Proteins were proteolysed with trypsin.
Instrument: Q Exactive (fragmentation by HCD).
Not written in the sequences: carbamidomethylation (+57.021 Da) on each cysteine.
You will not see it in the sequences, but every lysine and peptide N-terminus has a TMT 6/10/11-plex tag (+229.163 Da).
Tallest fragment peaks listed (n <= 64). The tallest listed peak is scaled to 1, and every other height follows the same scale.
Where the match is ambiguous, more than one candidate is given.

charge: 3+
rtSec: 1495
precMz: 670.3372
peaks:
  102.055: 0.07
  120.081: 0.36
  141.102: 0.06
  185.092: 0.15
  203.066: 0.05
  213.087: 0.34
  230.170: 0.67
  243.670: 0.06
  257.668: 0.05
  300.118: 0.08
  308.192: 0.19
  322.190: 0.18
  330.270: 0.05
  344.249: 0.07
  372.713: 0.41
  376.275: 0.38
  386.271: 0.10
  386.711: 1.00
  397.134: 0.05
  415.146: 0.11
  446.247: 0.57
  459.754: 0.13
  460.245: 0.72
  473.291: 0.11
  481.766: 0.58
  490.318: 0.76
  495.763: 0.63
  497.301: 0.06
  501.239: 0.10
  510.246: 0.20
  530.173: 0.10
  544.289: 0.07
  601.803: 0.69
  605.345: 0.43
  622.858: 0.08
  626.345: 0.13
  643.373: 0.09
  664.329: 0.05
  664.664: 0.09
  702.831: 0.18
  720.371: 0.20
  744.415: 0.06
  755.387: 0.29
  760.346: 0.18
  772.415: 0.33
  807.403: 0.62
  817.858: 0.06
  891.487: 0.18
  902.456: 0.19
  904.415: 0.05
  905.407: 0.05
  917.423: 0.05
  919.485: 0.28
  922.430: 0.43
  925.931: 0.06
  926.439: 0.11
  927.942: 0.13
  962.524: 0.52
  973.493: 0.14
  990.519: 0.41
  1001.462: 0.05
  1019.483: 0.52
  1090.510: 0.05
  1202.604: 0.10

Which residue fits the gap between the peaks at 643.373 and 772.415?
The residue matching the gap of 129.042 is glutamate (E), residue mass 129.043.

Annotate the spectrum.
102.055 -> imm(E); 120.081 -> imm(F); 185.092 -> int PD-CO; 203.066 -> int DS; 213.087 -> int PD; 230.170 -> whole tag; 257.668 -> b(2) 2+; 300.118 -> int PDS; 322.190 -> b(3) 2+; 376.275 -> y(1); 386.271 -> b(1); 386.711 -> b(4) 2+; 415.146 -> int PDSD; 460.245 -> b(5) 2+; 473.291 -> y(2)-NH3; 490.318 -> y(2); 495.763 -> b(6) 2+; 497.301 -> b(2)-NH3; 501.239 -> y(7)-H2O 2+; 510.246 -> y(7) 2+; 530.173 -> int PDSDD; 544.289 -> b(7) 2+; 601.803 -> b(8) 2+; 605.345 -> y(3); 626.345 -> b(3)-NH3; 643.373 -> b(3); 664.329 -> precursor-H2O 3+; 664.664 -> precursor-NH3 3+; 702.831 -> b(10) 2+; 720.371 -> y(4); 744.415 -> a(4); 755.387 -> b(4)-NH3; 760.346 -> b(11) 2+; 772.415 -> b(4); 807.403 -> y(5); 891.487 -> a(5); 902.456 -> b(5)-NH3; 904.415 -> y(6)-H2O; 905.407 -> y(6)-NH3; 919.485 -> b(5); 922.430 -> y(6); 962.524 -> a(6); 973.493 -> b(6)-NH3; 990.519 -> b(6); 1019.483 -> y(7); 1202.604 -> b(8)

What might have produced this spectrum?
RQEEFAPDSDDNK - high, 99%

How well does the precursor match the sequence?
Theory gives m/z 670.3374; the error is then -0.3 ppm.

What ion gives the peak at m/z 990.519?
Ion b(6) is the peak at m/z 990.519: the first 6 residues (RQEEFA), charge 1+.